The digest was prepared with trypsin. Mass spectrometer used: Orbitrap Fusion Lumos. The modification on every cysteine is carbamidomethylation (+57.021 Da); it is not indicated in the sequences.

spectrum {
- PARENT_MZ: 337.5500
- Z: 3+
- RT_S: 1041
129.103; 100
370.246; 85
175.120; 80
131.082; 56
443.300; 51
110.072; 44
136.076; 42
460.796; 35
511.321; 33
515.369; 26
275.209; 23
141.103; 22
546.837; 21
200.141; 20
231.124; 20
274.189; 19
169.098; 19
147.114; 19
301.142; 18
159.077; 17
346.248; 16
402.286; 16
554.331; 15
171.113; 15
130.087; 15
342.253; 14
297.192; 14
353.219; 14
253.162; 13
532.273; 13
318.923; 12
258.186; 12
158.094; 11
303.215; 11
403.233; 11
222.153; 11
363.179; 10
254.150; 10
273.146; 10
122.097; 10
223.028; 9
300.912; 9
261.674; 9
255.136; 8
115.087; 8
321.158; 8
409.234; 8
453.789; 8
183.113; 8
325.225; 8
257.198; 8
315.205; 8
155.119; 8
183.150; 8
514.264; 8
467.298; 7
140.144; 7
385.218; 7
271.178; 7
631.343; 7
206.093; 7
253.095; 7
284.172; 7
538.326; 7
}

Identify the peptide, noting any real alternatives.
KAAVPTPAKK
Probability correct: 99%
Lower-ranked matches: none

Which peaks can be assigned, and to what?
y(1)-H2O 129.10
y(1)-NH3 130.09
y(1) 147.11
b(2)-NH3 183.11
b(2) 200.14
y(4)++ 222.15
b(3)-NH3 254.15
y(2)-H2O 257.20
y(2)-NH3 258.19
b(3) 271.18
y(2) 275.21
PAK internal 297.19
a(4) 342.25
y(3) 346.25
b(4)-NH3 353.22
b(4) 370.25
y(4) 443.30
b(5) 467.30

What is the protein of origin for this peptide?
Nucleolin (Ncl, P09405), residues 71 to 80.

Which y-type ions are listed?
y1, y2, y3 and y4.

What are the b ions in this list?
b2, b3, b4 and b5.